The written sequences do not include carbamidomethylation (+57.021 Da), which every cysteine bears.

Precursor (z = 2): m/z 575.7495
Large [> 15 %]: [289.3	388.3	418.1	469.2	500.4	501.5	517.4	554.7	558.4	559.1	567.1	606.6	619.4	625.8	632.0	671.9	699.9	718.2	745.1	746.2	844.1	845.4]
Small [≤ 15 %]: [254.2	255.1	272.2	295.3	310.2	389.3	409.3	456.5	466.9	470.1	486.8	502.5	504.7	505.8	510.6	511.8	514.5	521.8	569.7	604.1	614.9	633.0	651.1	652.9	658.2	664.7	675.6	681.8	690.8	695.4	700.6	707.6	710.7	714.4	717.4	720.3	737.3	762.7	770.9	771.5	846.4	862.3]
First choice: ENY[Phospho]YIVNR - secure, 98%
Calculated monoisotopic mass: 1149.4856 Da | Precursor error: -1.0 ppm | Observed mass: 1149.484 Da | Stretches of unproven order: E1-Y4, N7-R8
Ion assignments: y3 at 388.3 | precursor-H2O 2+ at 567.1 | y2 at 289.3 | y4 at 501.5 | b3-H2O at 469.2 | y3 13C at 389.3 | y2-NH3 at 272.2 | y4 13C at 502.5 | b6 at 862.3

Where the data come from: The study asks which phosphorylation events depend on the kinase TAR1 in Chlamydomonas reinhardtii under photoautotrophic nitrogen-deficient conditions with air containing 5% CO2. Wild type, the tar1-1 mutant and a third line (C1, probably a complemented line) were sampled at 0, 0.5 and 6 h, with four replicates each, for phosphoproteomics. Proteins were proteolysed with trypsin. The data come from LTQ Orbitrap. Fragment masses are of low resolution, good to about 0.5 m/z.